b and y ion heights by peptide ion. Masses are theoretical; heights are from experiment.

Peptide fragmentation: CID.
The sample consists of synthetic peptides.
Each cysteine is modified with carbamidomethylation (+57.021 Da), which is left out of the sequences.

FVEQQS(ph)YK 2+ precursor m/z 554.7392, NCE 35
247.144 57 "b2"
310.176 12 "y2"
367.149 1 "y5^2"
376.187 13 "b3"
431.671 7 "y6^2"
477.174 23 "y3"
504.245 12 "b4"
605.233 10 "y4"
632.304 12 "b5"
733.292 6 "y5"
862.334 100 "y6"
961.403 4 "y7"
962.366 4 "b7"

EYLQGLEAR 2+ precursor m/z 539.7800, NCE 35
175.119 9 "y1"
244.645 3 "y4^2"
246.156 39 "y2"
293.113 15 "b2"
337.185 15 "y6^2"
375.199 100 "y3"
393.727 36 "y7^2"
406.197 13 "b3"
475.259 5 "y8^2"
488.283 23 "y4"
545.304 96 "y5"
591.277 5 "b5"
673.363 60 "y6"
704.361 9 "b6"
786.447 28 "y7"
833.404 11 "b7"
904.441 4 "b8"
949.510 1 "y8"

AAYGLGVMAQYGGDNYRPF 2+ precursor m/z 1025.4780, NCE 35
363.166 3 "b4"
419.240 26 "y3"
476.250 7 "b5"
533.272 9 "b6"
582.303 16 "y4"
632.340 24 "b7"
696.346 22 "y5"
709.812 1 "y12^2"
763.381 21 "b8"
787.856 1 "y14^2"
811.373 13 "y6"
834.418 20 "b9"
844.398 7 "y15^2"
868.395 34 "y7"
872.909 23 "y16^2"
894.412 72 "b17^2"
925.416 100 "y8"
942.939 5 "b18^2"
954.441 45 "y17^2"
962.476 33 "b10"
989.959 2 "y18^2"
1088.480 86 "y9"
1125.540 45 "b11"
1182.561 18 "b12"
1216.538 44 "y10"
1239.583 7 "b13"
1287.575 67 "y11"
1354.610 11 "b14"
1418.616 70 "y12"
1468.653 8 "b15"
1517.684 9 "y13"
1574.706 27 "y14"
1631.716 19 "b16"
1687.790 1 "y15"
1744.811 1 "y16"
1787.817 34 "b17"

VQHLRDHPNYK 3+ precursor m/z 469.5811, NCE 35
147.113 2 "y1"
212.613 1 "y3^2"
228.134 8 "b2"
261.140 4 "y4^2"
310.176 3 "y2"
329.669 4 "y5^2"
365.193 4 "b3"
375.206 7 "b6^2"
387.182 3 "y6^2"
424.219 4 "y3"
443.736 16 "b7^2"
465.233 2 "y7^2"
478.277 2 "b4"
492.262 1 "b8^2"
521.272 20 "y4"
549.284 13 "b9^2"
590.305 100 "y9^2"
630.815 15 "b10^2"
634.378 2 "b5"
654.334 14 "y10^2"
658.331 7 "y5"
749.405 4 "b6"
886.464 3 "b7"

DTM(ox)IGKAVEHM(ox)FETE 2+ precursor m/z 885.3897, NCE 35
364.117 20 "b3"
525.219 13 "y4"
534.223 13 "b5"
623.284 20 "b11^2"
662.318 7 "b6"
672.255 20 "y5"
696.818 33 "b12^2"
703.835 13 "y12^2"
733.355 13 "b7"
761.339 100 "b13^2"
777.352 20 "y13^2"
809.313 47 "y6"
811.863 100 "b14^2"
827.876 93 "y14^2"
832.423 40 "b8"
938.356 27 "y7"
961.466 33 "b9"
1037.424 13 "y8"
1098.525 33 "b10"
1108.462 27 "y9"
1245.560 20 "b11"
1293.578 33 "y11"

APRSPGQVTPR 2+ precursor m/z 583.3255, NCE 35
175.119 5 "y1"
255.145 28 "b5^2"
272.172 17 "y2"
283.656 4 "b6^2"
325.198 22 "b3"
329.188 5 "y6^2"
347.685 2 "b7^2"
373.219 9 "y3"
377.714 4 "y7^2"
397.219 2 "b8^2"
412.230 16 "b4"
421.230 3 "y8^2"
447.743 4 "b9^2"
472.288 8 "y4"
496.270 3 "b10^2"
499.281 58 "y9^2"
509.283 3 "b5"
547.807 16 "y10^2"
566.305 19 "b6"
600.346 4 "y5"
657.368 7 "y6"
694.363 13 "b7"
754.421 88 "y7"
793.432 27 "b8"
841.453 100 "y8"
894.479 50 "b9"
991.532 6 "b10"

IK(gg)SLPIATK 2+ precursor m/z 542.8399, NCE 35
248.160 5 "y2"
319.198 7 "y3"
356.229 14 "b2"
419.263 1 "b7^2"
432.282 2 "y4"
443.261 9 "b3"
469.787 3 "b8^2"
486.298 37 "y8^2"
529.334 21 "y5"
556.345 4 "b4"
642.419 11 "y6"
653.398 1 "b5"
729.451 100 "y7"
766.482 5 "b6"
837.519 7 "b7"
938.567 5 "b8"
971.588 3 "y8"

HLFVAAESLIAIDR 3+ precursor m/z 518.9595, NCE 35
175.119 12 "y1"
199.613 1 "b3^2"
249.147 4 "b4^2"
290.146 15 "y2"
294.179 12 "y5^2"
320.184 3 "b6^2"
350.721 5 "y6^2"
384.706 6 "b7^2"
394.237 12 "y7^2"
398.219 3 "b3"
403.230 89 "y3"
428.222 20 "b8^2"
474.267 82 "y4"
484.764 58 "b9^2"
494.277 14 "y9^2"
497.287 19 "b4"
541.306 75 "b10^2"
568.324 19 "b5"
576.824 89 "b11^2"
579.330 6 "y11^2"
587.351 100 "y5"
633.366 52 "b12^2"
639.361 33 "b6"
652.864 9 "y12^2"
690.880 14 "b13^2"
700.435 8 "y6"
709.406 2 "y13^2"
768.404 6 "b7"
787.467 4 "y7"
855.436 10 "b8"
968.520 17 "b9"

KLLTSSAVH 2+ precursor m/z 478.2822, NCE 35
156.077 47 "y1"
242.186 14 "b2"
255.145 7 "y2"
301.151 1 "y6^2"
326.182 4 "y3"
355.270 12 "b3"
357.693 3 "y7^2"
413.214 9 "y4"
414.235 5 "y8^2"
456.318 19 "b4"
500.246 20 "y5"
543.350 4 "b5"
601.294 52 "y6"
630.382 3 "b6"
701.419 7 "b7"
714.378 100 "y7"
800.488 81 "b8"
827.462 68 "y8"

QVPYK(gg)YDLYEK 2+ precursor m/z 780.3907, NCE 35
439.219 2 "y3"
504.743 1 "b7^2"
552.303 3 "y4"
667.330 100 "y5"
716.361 1 "y10^2"
830.393 8 "y6"
1072.531 2 "y7"
1332.647 11 "y9"

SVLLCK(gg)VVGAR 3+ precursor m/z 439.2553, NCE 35
175.119 2 "y1"
187.108 14 "b2"
201.627 2 "y4^2"
246.156 1 "y2"
300.192 5 "b3"
303.178 28 "y3"
372.230 5 "y6^2"
402.246 35 "y4"
408.226 5 "b6^2"
413.276 5 "b4"
452.245 7 "y7^2"
457.760 11 "b7^2"
501.314 5 "y5"
507.294 12 "b8^2"
508.787 16 "y8^2"
535.805 2 "b9^2"
565.329 100 "y9^2"
571.324 1 "b10^2"
573.307 10 "b5"
815.444 1 "b6"
914.513 2 "b7"

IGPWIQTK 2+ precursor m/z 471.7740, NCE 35
171.113 2 "b2"
376.219 2 "y3"
386.721 100 "y6^2"
415.232 9 "y7^2"
454.245 3 "b4"
489.303 3 "y4"
567.329 1 "b5"
675.382 2 "y5"
772.435 6 "y6"
796.435 1 "b7"
829.457 6 "y7"

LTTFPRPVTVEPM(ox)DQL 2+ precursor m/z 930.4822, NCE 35
522.223 1 "y4"
619.276 65 "y5"
699.358 8 "y12^2"
716.409 8 "b6"
743.392 2 "b13^2"
748.318 14 "y6"
772.893 9 "y13^2"
800.906 4 "b14^2"
823.416 9 "y14^2"
847.387 8 "y7"
864.935 26 "b15^2"
873.940 2 "y15^2"
912.530 33 "b8"
948.434 7 "y8"
1013.578 8 "b9"
1112.646 34 "b10"
1144.555 6 "y10"
1241.689 100 "b11"
1397.709 13 "y12"
1485.777 3 "b13"
1600.804 4 "b14"